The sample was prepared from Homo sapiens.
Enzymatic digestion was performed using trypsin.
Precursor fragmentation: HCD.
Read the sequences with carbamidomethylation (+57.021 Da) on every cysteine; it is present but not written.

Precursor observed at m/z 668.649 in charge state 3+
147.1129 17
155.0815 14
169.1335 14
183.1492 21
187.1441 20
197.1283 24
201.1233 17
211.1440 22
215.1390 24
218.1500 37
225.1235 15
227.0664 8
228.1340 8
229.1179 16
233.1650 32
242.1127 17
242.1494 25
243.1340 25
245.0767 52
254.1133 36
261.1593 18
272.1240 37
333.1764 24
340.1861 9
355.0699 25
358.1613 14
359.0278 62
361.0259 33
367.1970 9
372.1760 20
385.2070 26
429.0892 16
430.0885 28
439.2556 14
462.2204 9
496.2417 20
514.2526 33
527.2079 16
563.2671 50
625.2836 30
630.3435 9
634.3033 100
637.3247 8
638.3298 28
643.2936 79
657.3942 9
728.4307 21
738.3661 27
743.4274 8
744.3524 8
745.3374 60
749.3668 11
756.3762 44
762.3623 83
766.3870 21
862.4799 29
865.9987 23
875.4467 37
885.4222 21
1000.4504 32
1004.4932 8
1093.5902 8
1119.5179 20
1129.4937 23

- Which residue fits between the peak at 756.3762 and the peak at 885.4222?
  For a gap of 129.0460, the match is glutamate (E), with residue mass 129.0426.

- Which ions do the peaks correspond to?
  147.1129 (y1 +K), 218.1500 (y2 +A), 333.1764 (y3 +D), 462.2204 (y4 +E), 563.2671 (y5 +T), 634.3033 (y6 +A), 762.3623 (y7 +Q), 875.4467 (y8 +L), 1004.4932 (y9 +E), 1119.5179 (y10 +D), 272.1240 (b2 +[Acetyl]-TQ), 385.2070 (b3 +L), 514.2526 (b4 +E), 643.2936 (b5 +E), 756.3762 (b6 +L), 885.4222 (b7 +E), 1000.4504 (b8 +D), 1129.4937 (b9 +E), 201.1233 (y2-17), 744.3524 (y7-18), 745.3374 (y7-17), 254.1133 (b2-18), 367.1970 (b3-18), 496.2417 (b4-18), 625.2836 (b5-18), 738.3661 (b6-18), 215.1390 (internal LE-28), 225.1235 (internal LE-18), 227.0664 (internal ED-18), 242.1494 (internal QL), 243.1340 (internal LE), 245.0767 (internal ED), 358.1613 (internal LED), 372.1760 (internal LEE)

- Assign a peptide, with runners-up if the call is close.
  #1 [Acetyl]-TQLEELEDELQATEDAK - high, 99%